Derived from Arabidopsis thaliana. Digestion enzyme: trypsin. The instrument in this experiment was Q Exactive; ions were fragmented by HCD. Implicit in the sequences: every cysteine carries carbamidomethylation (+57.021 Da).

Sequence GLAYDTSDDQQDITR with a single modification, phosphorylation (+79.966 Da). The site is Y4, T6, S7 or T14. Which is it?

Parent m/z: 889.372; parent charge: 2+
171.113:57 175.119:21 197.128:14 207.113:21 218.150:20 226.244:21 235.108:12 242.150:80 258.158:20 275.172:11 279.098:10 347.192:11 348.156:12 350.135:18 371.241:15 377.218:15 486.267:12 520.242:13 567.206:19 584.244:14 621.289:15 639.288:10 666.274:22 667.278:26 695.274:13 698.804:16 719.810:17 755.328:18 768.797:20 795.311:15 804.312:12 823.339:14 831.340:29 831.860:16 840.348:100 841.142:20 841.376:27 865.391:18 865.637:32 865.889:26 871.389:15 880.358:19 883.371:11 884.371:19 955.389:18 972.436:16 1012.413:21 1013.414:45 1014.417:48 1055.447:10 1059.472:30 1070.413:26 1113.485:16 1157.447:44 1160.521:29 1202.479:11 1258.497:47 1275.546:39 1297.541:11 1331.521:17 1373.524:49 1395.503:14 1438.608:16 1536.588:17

Judged by y4 at 584.244, y7 at 955.389 and y8 at 1070.413, the fit is to T14 and not to S7. T14 fits y7 at 955.389, y8 at 1070.413 and y9 at 1157.447; the alternative, T6, fails to. A modification at T14 accounts for y9 at 1157.447, y10 at 1258.497 and y11 at 1373.524, whereas one at Y4 does not. The modification lies on T14, hence GLAYDTSDDQQDIT(+79.97)R.

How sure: 99%
Peak annotations: 171.113 (b2); 175.119 (y1); 207.113 (int(AY-CO)); 235.108 (int(AY)); 242.150 (b3); 258.158 (y2-H3PO4); 279.098 (int(YD)); 350.135 (int(AYD)); 371.241 (y3-H3PO4); 486.267 (y4-H3PO4); 520.242 (b5); 584.244 (y4); 621.289 (b6); 695.274 (y5-NH3); 719.810 (y12-H3PO4 2+); 755.328 (y13-H3PO4 2+); 768.797 (y12 2+); 795.311 (y13-H2O 2+); 804.312 (y13 2+); 823.339 (b8); 880.358 (p-H2O 2+); 955.389 (y7); 972.436 (y8-H3PO4); 1059.472 (y9-H3PO4); 1070.413 (y8); 1157.447 (y9); 1160.521 (y10-H3PO4); 1258.497 (y10); 1275.546 (y11-H3PO4); 1373.524 (y11); 1438.608 (y12-H3PO4); 1536.588 (y12)
Probably co-isolated: EAFVEM(+15.99)CNDEYVQK, 2+, precursor 889.37. Ions: 275.172 (y2); 348.156 (b3); 1055.447 (y8); 1202.479 (y9); 1331.521 (y10)